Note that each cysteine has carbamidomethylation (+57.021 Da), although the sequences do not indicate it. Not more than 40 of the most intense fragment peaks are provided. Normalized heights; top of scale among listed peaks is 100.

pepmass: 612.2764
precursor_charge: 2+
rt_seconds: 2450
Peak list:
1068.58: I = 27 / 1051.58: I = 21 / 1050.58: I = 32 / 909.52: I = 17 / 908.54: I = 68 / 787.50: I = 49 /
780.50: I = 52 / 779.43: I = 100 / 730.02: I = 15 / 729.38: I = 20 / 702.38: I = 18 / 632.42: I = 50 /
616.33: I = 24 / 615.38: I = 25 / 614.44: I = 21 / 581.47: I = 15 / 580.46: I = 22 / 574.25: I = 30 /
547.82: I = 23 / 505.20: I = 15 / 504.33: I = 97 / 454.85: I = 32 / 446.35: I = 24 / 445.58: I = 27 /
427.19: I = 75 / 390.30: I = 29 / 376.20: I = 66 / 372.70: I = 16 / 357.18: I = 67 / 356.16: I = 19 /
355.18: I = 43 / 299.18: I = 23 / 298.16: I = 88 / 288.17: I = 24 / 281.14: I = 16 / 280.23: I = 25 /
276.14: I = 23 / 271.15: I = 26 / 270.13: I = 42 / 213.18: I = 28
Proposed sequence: EWEFQKYGH
How sure: 99%
Mods: none; Molecular formula: C58H74N14O16; Matched intensity: 64%; Protein match: E3 ubiquitin-protein ligase RBX1 (RBX1, A0A8D0I3I4); Protein positions: 100-108; Species: Sus scrofa; Neutral mass: 1222.538 Da
Fragment annotation:
y2+ +GH 213.18
y3+ +Y 376.20
y4+ +K 504.33
y5+ +Q 632.42
y6+ +F 779.43
y6++ 390.30
y7+ +E 908.54
y7++ 454.85
y8++ +W 547.82
b8+ 1068.58
y5-NH3+ 615.38
b2-H2O+ 298.16
b3-H2O+ 427.19
b4-H2O+ 574.25
b5-H2O+ 702.38
b8-H2O+ 1050.58
a2+ 288.17
y4+ isotope 505.20
y6+ isotope 780.50
y7+ isotope 909.52
b8-H2O+ isotope 1051.58

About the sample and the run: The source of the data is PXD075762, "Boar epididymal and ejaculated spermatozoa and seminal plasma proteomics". The sample originates from Sus scrofa domesticus. SDS protein extraction, SDS-PAGE (4-20%) cut into 20 bands, in-gel digestion, C18 zip-tip cleanup; nanoLC (PepMap C18 50 cm, 90 min gradient) on LTQ Orbitrap Velos, positive DDA top-20 CID. Sample conditions: strain: Pietrain; material: epididymal spermatozoa; health: mature fertile; fraction: gel band 17; extract: SDS extraction, SDS-PAGE in-gel tryptic digest. Protein digestion was performed with trypsin. Note that the data were acquired on LTQ Orbitrap Velos with CID fragmentation. Fragments were measured at unit resolution, so match them within 0.5 m/z.